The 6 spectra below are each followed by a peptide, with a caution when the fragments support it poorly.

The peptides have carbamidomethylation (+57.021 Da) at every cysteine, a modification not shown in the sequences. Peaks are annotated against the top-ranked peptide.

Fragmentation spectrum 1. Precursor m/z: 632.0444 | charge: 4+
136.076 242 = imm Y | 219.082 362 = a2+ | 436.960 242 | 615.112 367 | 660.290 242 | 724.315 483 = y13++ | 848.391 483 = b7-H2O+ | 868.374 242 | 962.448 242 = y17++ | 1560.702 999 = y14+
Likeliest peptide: DMEILTYVLEGTVEHQDSM(ox)GNK
Chance of being right: 60%
Runners-up: n/a

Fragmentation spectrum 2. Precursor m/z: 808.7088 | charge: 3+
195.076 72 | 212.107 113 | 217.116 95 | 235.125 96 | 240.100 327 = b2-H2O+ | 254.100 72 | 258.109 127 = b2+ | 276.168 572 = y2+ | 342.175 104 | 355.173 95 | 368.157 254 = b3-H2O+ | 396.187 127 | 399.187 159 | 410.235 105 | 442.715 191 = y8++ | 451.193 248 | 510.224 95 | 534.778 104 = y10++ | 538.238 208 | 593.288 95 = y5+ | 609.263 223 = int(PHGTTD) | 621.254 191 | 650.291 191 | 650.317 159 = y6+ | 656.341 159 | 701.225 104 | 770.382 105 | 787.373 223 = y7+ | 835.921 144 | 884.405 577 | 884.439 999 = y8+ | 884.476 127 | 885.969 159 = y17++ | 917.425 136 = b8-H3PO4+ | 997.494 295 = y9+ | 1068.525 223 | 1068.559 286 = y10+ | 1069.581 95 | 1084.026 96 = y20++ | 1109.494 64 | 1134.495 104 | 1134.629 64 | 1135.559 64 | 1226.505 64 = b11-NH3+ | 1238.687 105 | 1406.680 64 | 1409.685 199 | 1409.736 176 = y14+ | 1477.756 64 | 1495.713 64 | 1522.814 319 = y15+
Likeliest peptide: EQQTS(ph)TFLGNGIAIPHGTTDTR
Chance of being right: 70%
Runners-up: EQQT(ph)STFLGNGIAIPHGTTDTR (25%)

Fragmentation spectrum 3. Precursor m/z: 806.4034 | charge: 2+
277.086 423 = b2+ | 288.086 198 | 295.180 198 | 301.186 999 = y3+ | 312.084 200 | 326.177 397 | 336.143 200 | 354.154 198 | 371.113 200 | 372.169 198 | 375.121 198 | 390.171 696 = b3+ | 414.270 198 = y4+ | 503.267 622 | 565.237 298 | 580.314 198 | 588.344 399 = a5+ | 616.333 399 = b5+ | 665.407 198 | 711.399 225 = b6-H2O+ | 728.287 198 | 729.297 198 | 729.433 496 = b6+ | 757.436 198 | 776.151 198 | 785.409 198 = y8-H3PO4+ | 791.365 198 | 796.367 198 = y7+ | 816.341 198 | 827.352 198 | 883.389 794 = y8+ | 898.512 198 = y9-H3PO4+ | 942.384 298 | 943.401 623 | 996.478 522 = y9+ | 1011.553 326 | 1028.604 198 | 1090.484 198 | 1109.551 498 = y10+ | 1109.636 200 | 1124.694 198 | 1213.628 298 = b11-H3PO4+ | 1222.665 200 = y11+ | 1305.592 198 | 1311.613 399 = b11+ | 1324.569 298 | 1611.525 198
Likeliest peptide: M(ox)ELLLLSNS(ph)TLPGK
Chance of being right: 60%
Runners-up: M(ox)ELLLLSNST(ph)LPGK (35%)

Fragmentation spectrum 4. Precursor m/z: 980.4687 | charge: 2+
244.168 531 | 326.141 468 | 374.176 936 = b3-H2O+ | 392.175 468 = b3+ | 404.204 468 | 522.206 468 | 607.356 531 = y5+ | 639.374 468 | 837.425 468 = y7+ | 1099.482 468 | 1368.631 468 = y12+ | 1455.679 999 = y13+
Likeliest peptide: EYVLSDETSVDDIAFTR
Chance of being right: 90%
Runners-up: n/a

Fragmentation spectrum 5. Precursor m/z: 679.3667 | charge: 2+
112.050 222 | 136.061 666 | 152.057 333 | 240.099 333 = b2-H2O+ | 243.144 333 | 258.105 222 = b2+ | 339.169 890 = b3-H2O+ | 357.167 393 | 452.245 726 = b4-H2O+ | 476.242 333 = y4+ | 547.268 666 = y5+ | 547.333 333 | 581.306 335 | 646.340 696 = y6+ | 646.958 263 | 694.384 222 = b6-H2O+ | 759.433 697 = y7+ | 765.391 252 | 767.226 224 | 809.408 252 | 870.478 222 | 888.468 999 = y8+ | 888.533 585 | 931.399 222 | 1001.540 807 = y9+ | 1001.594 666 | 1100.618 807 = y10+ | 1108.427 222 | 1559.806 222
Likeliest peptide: EQVLEIVAEEAK
Chance of being right: 99%
Runners-up: n/a

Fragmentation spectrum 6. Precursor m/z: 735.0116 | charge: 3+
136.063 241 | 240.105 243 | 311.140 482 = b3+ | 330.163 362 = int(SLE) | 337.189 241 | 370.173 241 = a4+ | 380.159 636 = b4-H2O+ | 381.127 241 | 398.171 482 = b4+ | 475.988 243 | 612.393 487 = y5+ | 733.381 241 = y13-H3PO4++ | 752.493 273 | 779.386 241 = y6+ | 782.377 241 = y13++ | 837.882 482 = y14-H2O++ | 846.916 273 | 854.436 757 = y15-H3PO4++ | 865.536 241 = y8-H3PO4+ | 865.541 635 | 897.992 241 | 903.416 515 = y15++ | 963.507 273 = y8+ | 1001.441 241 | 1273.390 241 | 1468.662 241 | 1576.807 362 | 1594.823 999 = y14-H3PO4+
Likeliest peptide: (pyro)-QQASLEEQNNDALS(ph)PAIRR
Chance of being right: 90%
Runners-up: n/a

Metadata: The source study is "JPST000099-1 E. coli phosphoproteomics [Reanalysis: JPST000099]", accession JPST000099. The analysed material came from Escherichia coli. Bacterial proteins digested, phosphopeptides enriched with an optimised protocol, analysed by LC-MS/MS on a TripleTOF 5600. The digestion used trypsin. These spectra were measured on TripleTOF 5600.